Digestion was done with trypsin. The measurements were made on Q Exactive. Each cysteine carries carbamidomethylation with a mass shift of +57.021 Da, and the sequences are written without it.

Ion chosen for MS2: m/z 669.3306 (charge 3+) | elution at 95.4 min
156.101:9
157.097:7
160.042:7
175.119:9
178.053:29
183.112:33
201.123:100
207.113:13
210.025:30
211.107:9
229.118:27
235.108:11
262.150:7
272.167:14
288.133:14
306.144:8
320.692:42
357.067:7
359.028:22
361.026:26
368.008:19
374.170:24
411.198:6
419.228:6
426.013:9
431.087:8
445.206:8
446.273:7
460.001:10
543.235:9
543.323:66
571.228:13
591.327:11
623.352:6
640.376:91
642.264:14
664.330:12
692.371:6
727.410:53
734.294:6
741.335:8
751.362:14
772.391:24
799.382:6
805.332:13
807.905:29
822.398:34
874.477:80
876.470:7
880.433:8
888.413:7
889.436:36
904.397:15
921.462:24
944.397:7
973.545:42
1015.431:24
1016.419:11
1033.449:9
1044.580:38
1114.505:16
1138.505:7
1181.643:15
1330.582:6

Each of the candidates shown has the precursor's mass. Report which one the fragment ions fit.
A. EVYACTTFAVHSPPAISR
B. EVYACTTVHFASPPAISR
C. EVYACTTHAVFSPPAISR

Choice C, EVYACTTHAVFSPPAISR. Matched b and y ions: 15 for A, 15 for B and 19 for C.

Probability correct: 99%
Fragment matches:
| m/z | ion |
|---|---|
| 201.123 | a2 |
| 640.376 | y6 |
| 874.477 | y8 |
| 543.323 | y5 |
| 727.410 | y7 |
| 320.692 | y6(2+) |
| 973.545 | y9 |
| 1044.580 | y10 |
| 889.436 | y16(2+) |
| 807.905 | y15(2+) |
| 229.118 | b2 |
| 772.391 | y14(2+) |
| 374.170 | b3-18 |
| 1015.431 | b9-18 |
| 1114.505 | b10-18 |
| 1181.643 | y11 |
| 272.167 | y5(2+) |
| 207.113 | internal YA-28 |
| 235.108 | internal YA |
| 591.327 | y11(2+) |
| 211.107 | b2-18 |
| 175.119 | y1 |
| 1033.449 | b9 |
| 445.206 | b4-18 |
| 880.433 | y16-18(2+) |
| 446.273 | y4 |
| 944.397 | b8-18 |
| 262.150 | y2 |
| 623.352 | y6-17 |
| 692.371 | y13(2+) |
| 411.198 | internal TTHA |